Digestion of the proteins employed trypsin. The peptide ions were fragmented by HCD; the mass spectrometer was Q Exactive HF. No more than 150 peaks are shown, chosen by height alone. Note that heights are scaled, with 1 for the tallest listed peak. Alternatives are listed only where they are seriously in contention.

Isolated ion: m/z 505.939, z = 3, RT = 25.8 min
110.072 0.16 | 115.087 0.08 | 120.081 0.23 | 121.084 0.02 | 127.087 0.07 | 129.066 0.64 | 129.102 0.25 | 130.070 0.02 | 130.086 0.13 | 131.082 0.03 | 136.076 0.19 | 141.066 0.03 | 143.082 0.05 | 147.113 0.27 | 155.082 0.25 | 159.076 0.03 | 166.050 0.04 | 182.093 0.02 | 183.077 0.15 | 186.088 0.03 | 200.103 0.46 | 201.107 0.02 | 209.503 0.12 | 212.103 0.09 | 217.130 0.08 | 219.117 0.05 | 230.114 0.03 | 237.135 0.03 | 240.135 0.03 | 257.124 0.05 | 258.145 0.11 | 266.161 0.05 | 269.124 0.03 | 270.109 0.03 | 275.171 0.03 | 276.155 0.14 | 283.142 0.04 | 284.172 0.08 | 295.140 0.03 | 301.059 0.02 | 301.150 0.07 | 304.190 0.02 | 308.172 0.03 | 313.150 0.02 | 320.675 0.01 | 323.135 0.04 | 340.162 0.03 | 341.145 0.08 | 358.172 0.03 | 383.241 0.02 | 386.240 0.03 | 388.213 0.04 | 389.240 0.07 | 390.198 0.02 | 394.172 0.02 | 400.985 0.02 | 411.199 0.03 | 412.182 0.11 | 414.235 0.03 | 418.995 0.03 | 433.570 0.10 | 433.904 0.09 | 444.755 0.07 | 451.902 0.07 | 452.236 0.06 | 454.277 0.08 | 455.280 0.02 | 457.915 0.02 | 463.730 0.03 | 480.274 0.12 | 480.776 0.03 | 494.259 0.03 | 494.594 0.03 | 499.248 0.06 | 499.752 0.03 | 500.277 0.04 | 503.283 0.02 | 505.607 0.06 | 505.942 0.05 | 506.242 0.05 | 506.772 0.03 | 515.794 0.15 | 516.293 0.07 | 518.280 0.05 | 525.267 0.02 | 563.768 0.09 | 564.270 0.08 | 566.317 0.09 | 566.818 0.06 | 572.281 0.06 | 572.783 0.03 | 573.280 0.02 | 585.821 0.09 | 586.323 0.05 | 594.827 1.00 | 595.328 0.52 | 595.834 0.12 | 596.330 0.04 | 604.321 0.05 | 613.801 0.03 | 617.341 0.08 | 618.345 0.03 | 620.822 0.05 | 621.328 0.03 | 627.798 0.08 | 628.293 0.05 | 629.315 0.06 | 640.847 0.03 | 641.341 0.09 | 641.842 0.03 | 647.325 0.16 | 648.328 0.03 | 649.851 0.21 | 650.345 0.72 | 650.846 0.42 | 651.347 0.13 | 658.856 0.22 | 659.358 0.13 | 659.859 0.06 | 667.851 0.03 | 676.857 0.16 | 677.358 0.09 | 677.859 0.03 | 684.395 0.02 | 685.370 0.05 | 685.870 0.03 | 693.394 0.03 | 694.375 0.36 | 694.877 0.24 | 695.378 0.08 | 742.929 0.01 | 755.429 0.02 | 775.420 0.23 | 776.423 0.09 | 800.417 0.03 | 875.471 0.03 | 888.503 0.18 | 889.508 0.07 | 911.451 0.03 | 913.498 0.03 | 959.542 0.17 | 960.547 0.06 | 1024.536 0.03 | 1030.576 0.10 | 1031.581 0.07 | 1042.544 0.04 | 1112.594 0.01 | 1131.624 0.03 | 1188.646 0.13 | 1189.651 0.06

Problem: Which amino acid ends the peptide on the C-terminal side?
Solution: Lysine [K].

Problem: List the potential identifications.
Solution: GAAQGTAALKEEIEK (high)

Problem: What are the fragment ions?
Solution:
- 594.827: y11^2
- 650.345: y12-NH3^2
- 129.066: b2
- 595.328: y11^2 isotope
- 200.103: b3
- 650.846: y12-NH3^2 isotope
- 694.375: y13^2
- 147.113: y1
- 129.102: y1-H2O
- 694.877: y13^2 isotope
- 775.420: y6
- 658.856: y12^2
- 649.851: y12-H2O^2
- 888.503: y7
- 959.542: y8
- 647.325: y5
- 515.794: y9^2
- 276.155: y2
- 1188.646: y11
- 651.347: y12-NH3^2 2nd isotope
- 659.358: y12^2 isotope
- 130.086: y1-NH3
- 595.834: y11^2 2nd isotope
- 480.274: y8^2
- 258.145: y2-H2O
- 1030.576: y9
- 566.317: y10^2
- 585.821: y11-H2O^2
- 212.103: internal GTA-H2O
- 776.423: y6 isotope
- 695.378: y13^2 2nd isotope
- 115.087: internal AA-CO
- 1031.581: y9 isotope
- 889.508: y7 isotope
- 516.293: y9^2 isotope
- 444.755: y7^2
- 389.240: y3
- 301.150: internal GTAA
- 960.547: y8 isotope
- 629.315: y5-H2O
- 1189.651: y11 isotope
- 566.818: y10^2 isotope
- 659.859: y12^2 2nd isotope
- 685.370: y13-H2O^2
- 505.942: precursor^3
- 257.124: internal AQG
- 143.082: internal AA
- 586.323: y11-H2O^2 isotope
- 518.280: y4
- 500.277: y4-H2O
- 388.213: y6^2
- 596.330: y11^2 3rd isotope
- 648.328: y5 isotope
- 159.076: internal GT
- 141.066: internal GT-H2O
- 358.172: internal AQGT
- 685.870: y13-H2O^2 isotope
- 1131.624: y10
- 131.082: internal GT-CO
- 480.776: y8^2 isotope
- 230.114: internal GTA
- 186.088: internal QG
- 201.107: b3 isotope
- 182.093: b3-H2O
- 130.070: b2 isotope
Likely interfering peptide: YRNIGISAHIDAGK, 3+, precursor 505.61. Ions: y3 275.171, y4 390.198, y5 503.283, b5 604.321, b8 875.471